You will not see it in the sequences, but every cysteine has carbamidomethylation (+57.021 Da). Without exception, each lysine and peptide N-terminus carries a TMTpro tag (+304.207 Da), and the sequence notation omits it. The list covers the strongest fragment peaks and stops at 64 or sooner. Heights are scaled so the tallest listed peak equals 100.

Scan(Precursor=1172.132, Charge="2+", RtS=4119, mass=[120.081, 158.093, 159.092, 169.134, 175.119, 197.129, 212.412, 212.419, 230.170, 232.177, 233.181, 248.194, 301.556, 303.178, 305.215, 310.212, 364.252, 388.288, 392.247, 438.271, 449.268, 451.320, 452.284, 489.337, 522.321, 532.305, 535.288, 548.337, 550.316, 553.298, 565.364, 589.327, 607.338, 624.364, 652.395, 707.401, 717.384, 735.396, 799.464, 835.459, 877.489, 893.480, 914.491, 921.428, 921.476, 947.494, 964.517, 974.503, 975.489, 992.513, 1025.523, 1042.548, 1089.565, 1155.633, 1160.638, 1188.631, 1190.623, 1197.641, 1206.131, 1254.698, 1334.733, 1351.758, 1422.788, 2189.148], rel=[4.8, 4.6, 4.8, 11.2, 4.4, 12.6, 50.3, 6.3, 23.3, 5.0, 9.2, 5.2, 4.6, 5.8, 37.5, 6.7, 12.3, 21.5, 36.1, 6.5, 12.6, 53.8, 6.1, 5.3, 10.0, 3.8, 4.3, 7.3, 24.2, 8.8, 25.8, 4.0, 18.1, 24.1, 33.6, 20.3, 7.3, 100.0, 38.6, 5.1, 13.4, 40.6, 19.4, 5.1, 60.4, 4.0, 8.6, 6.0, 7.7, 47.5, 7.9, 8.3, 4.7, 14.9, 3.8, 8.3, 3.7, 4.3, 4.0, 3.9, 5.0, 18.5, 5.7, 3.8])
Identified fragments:
m/z 451.320: y(1) +K
m/z 565.364: y(2) +N
m/z 652.395: y(3) +S
m/z 799.464: y(4) +F
m/z 914.491: y(5) +D
m/z 1042.548: y(6) +Q
m/z 1155.633: y(7) +L
m/z 1254.698: y(8) +V
m/z 1351.758: y(9) +P
m/z 1422.788: y(10) +A
m/z 392.247: b(1) +S
m/z 449.268: b(2) +G
m/z 550.316: b(3) +T
m/z 607.338: b(4) +G
m/z 735.396: b(5) +Q
m/z 921.476: b(6) +W
m/z 992.513: b(7) +A
m/z 1089.565: b(8) +P
m/z 1188.631: b(9) +V
m/z 548.337: y(2)-17
m/z 1025.523: y(6)-17
m/z 1334.733: y(9)-17
m/z 532.305: b(3)-18
m/z 589.327: b(4)-18
m/z 717.384: b(5)-18
m/z 974.503: b(7)-18
m/z 975.489: b(7)-17
m/z 364.252: a(1)
m/z 522.321: a(3)
m/z 707.401: a(5)
m/z 893.480: a(6)
m/z 964.517: a(7)
m/z 1160.638: a(9)
m/z 169.134: internal PV-28
m/z 197.129: internal PV
m/z 310.212: internal PVL
m/z 438.271: internal PVLQ
m/z 553.298: internal PVLQD
m/z 120.081: immonium F
m/z 159.092: immonium W
m/z 305.215: intact tag
Potential peptides:
1. SGTGQWAPVLQDFSNK (high, 99%)
Modifications: only the fixed ones
Chemical formula: C93[13C]14H165N23[15N]4O31
Intensity explained: 78%
Backbone bonds with an ion: 15 of 15
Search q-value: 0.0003
Source protein: Integrin alpha FG-GAP repeat containing 1 (Itfg1, A6KDC8)
Position in protein: 293-308
Taxon: Rattus norvegicus

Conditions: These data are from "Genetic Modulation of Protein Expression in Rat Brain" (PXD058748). Material from Rattus norvegicus was analysed. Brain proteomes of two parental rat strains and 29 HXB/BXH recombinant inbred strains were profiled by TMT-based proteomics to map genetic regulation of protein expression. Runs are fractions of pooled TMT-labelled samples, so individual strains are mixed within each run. Recorded for this sample: material: whole brain. The sample was digested using trypsin. Fragmentation was carried out by HCD, with Orbitrap Fusion as the instrument.